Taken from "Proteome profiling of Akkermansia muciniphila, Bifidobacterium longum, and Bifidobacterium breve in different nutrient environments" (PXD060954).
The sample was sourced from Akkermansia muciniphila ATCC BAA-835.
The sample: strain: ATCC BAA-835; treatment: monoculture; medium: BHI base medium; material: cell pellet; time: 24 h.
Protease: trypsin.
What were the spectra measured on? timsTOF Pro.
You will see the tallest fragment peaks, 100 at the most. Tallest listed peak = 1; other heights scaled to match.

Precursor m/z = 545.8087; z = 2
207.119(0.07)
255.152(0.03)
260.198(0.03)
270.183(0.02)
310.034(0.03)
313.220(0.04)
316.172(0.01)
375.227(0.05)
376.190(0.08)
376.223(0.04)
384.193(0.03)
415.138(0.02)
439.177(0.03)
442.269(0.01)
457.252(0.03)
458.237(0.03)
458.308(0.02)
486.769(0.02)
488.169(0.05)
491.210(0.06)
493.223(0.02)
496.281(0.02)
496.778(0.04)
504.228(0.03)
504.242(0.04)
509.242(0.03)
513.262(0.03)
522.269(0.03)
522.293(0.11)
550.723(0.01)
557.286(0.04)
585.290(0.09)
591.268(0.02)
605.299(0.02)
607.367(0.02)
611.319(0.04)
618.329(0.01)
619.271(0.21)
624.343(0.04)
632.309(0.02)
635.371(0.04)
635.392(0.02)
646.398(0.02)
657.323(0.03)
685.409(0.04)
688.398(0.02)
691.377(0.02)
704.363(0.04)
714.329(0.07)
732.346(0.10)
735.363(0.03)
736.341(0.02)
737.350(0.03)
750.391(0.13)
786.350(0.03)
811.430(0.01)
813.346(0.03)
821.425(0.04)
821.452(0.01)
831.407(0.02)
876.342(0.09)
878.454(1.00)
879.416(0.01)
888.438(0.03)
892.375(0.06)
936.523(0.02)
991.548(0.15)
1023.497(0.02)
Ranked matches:
1. VIGADLFDIK (very high, 99%)
Mods: none | Formula: C51H83N11O15 | Error: -3.8 ppm | Matched intensity: 45% | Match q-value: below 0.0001 | From protein: YfhO family protein (Amuc_0490, B2UNV8) | Residues: 311-320 | Neutral mass: 1089.603 Da
Fragment matches:
y(2) 260.198
b(3) 270.183
y(3) 375.227
internal-DLF 376.190
y(9)(2+) 496.281
y(4) 522.293
y(5) 635.371
y(6) 750.391
y(7) 821.452
y(8) 878.454
y(9) 991.548